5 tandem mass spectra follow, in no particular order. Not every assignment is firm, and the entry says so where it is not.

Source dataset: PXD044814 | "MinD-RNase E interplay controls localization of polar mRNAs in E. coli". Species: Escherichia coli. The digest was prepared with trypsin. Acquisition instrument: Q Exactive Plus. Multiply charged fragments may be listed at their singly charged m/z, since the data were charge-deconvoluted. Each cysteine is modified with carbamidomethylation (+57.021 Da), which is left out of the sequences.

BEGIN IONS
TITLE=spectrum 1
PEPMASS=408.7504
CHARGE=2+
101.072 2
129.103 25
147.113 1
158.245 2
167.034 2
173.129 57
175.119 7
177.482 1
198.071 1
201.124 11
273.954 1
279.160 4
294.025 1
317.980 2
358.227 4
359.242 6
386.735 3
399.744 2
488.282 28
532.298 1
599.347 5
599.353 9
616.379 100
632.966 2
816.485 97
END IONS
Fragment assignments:
175.119 → y1 +R
359.242 → y3 +AI
488.282 → y4 +E
616.379 → y5 +K
358.227 → y6^2 +V
201.124 → b2 +TV
599.353 → y5-NH3
173.129 → a2
399.744 → precursor-H2O^2
Peptide: TVKEAIR, 90%
Calculated monoisotopic mass: 815.4865 Da
Taxon: Escherichia coli

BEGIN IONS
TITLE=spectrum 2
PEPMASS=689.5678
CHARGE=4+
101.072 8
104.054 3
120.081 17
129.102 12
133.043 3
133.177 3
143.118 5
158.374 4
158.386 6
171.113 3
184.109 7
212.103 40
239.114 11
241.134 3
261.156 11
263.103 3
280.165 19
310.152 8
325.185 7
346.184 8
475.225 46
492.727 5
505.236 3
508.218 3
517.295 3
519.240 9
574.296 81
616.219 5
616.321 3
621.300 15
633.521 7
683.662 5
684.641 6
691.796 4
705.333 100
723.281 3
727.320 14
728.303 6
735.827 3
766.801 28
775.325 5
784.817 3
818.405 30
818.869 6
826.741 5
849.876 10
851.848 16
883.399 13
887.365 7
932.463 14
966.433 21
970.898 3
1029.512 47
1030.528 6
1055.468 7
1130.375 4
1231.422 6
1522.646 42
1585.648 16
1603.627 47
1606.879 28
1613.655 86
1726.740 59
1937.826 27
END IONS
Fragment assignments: none made
Peptide: not identified

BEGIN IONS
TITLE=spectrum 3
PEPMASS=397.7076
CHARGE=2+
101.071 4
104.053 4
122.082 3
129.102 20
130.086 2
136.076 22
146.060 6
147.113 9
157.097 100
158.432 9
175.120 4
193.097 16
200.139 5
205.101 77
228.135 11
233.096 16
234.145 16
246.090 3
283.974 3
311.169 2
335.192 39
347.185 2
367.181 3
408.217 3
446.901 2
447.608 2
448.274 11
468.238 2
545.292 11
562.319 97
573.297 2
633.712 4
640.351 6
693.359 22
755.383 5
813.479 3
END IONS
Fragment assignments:
147.113 → y1 +K
234.145 → y2 +S
335.192 → y3 +T
448.274 → y4 +I
562.319 → y5 +N
693.359 → y6 +M
347.185 → y6^2
233.096 → b2 +TM
129.102 → y1-H2O
130.086 → y1-NH3
545.292 → y5-NH3
205.101 → a2
200.139 → internal NI-CO
228.135 → internal NI
246.090 → internal MN
104.053 → imm. M
Peptide: TMNITSK, 98%
Calculated monoisotopic mass: 793.4004 Da
Taxon: Escherichia coli

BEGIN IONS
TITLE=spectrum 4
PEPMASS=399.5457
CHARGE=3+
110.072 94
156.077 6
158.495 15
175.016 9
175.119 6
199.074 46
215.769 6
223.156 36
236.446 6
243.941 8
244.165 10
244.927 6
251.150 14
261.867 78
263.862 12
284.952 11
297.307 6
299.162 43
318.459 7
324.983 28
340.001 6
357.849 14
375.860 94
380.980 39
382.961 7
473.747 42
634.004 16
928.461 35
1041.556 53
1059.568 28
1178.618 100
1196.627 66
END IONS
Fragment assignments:
175.119 → y1 +R
244.165 → y3^2 +RR
473.747 → y7^2
1059.568 → y8 +L
251.150 → b2 +HL
928.461 → y7-H2O
1041.556 → y8-H2O
223.156 → a2
1196.627 → precursor
110.072 → imm. H
Peptide: HLTENDRRR, 65%

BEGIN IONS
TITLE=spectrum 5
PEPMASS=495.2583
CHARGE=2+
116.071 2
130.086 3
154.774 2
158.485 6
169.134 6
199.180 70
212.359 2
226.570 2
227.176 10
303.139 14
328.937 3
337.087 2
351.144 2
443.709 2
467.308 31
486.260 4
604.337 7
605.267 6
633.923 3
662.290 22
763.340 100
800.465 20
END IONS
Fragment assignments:
605.267 → y6
303.139 → y6^2
662.290 → y7 +G
763.340 → y8 +T
227.176 → b2 +LI
130.086 → y1-NH3
199.180 → a2
Peptide: LITGPSGCGK, 75%